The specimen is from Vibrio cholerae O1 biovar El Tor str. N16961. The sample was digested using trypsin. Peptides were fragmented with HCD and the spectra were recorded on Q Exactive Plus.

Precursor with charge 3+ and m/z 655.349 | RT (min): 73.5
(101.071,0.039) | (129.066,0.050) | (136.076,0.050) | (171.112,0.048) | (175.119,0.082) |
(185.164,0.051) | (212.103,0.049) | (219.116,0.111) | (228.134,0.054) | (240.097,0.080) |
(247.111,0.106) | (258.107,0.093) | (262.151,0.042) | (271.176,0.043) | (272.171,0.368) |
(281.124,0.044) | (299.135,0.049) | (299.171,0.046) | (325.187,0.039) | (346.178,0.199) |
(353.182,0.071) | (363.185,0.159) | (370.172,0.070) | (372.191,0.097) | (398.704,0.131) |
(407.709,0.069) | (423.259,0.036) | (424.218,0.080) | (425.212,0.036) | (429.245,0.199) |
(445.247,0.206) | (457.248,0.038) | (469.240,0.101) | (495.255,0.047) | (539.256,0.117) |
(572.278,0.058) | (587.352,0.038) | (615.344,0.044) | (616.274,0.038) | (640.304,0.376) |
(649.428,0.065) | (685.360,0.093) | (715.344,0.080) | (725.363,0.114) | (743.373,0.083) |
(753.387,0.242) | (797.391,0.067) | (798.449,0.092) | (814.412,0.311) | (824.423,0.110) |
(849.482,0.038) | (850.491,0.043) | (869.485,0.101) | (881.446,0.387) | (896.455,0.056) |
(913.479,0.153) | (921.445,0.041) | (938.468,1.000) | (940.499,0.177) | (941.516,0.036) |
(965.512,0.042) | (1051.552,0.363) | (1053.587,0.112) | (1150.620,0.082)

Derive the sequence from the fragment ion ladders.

The 3+ precursor at m/z 655.349 corresponds to a neutral mass of 1963.025 Da.

Here is the y series, read from the C-terminus and starting from water plus a proton (19.018):
y1 175.119: +156.101 = R
y2 262.151: +87.032 = S
y3 425.212: +163.061 = Y
y4 539.256: +114.044 = N
y5 640.304: +101.048 = T
y6 753.387: +113.083 = L/I
y7 824.423: +71.036 = A
y8 881.446: +57.023 = G
y9 938.468: +57.022 = G
y10 1051.552: +113.084 = L/I
y11 1150.620: +99.068 = V
From the last y ion to the intact peptide (MH+): 813.41 = residues not identified by this step

b series from the N-terminal end, starting value H+ (1.007):
b2 247.111: +246.104 = maybe M(+15.99) + V; order not shown
b3 346.178: +99.067 = V
b4 445.247: +99.069 = V
b ion 743.373: +298.126 = residues not identified by this step
b ion 814.412: +71.039 = A
b ion 913.479: +99.067 = V

The steps fix <gap 246.104>VV<gap 298.126>AVLGGALTNYSR, where a mass stands for residues that they leave open. L = Leu or Ile.

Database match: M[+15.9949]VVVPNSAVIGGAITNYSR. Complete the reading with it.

Gap 246.104 -> M[+15.9949]V (246.104)
Gap 298.126 -> PNS (298.128)
Whole peptide: calculated 1963.020 Da, measured 1963.025.

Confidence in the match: 0.99
Peak assignments: 101.071 = internal GA-CO | 129.066 = internal GA | 136.076 = imm(Y) | 171.112 = internal AV | 175.119 = y_1 | 212.103 = internal PN | 219.116 = a_2 | 228.134 = internal IGG | 247.111 = b_2 | 262.151 = y_2 | 281.124 = internal PNS-H2O | 299.135 = internal PNS | 299.171 = internal IGGA | 346.178 = b_3 | 370.172 = internal PNSA | 425.212 = y_3 | 445.247 = b_4 | 469.240 = internal PNSAV | 539.256 = y_4 | 640.304 = y_5 | 725.363 = b_7-H2O | 743.373 = b_7 | 753.387 = y_6 | 797.391 = b_8-NH3 | 814.412 = b_8 | 824.423 = y_7 | 849.482 = b_9-CH4SO | 881.446 = y_8 | 896.455 = b_9-NH3 | 913.479 = b_9 | 921.445 = y_9-NH3 | 938.468 = y_9 | 1051.552 = y_10 | 1150.620 = y_11